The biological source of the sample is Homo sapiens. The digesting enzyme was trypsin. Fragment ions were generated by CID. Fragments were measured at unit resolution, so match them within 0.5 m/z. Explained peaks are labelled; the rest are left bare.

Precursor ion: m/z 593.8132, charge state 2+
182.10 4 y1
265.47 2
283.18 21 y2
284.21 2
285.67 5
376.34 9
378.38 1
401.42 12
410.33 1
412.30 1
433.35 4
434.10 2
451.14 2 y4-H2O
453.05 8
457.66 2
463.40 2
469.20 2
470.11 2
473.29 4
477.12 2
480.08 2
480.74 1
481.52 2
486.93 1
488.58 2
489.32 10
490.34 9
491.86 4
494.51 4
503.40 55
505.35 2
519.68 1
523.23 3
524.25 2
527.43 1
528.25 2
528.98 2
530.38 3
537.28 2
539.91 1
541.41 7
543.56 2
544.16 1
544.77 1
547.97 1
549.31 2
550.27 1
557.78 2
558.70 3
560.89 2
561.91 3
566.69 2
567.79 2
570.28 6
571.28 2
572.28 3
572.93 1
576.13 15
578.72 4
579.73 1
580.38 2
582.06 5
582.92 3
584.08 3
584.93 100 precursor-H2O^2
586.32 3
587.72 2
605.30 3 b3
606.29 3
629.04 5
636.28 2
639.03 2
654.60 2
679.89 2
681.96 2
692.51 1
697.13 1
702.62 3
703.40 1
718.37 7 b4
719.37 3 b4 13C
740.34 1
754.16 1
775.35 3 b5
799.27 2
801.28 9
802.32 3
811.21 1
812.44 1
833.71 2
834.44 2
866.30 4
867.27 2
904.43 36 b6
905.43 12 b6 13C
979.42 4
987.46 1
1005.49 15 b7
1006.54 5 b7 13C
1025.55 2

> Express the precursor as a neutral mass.
1185.612 Da, where the mass equals 2 times (m/z − 1.00728).

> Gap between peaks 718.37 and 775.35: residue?
Delta = 56.98; match: glycine (G) (residue mass 57.02).

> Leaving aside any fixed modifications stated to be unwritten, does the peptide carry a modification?
Yes, a TMT 6/10/11-plex tag on the N-terminus.

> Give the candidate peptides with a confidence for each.
  (tmt)-LFDLGETY, secure

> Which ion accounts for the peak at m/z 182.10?
The peak at m/z 182.10 is assigned to y1, which represents the last residue (Y), charge 1+.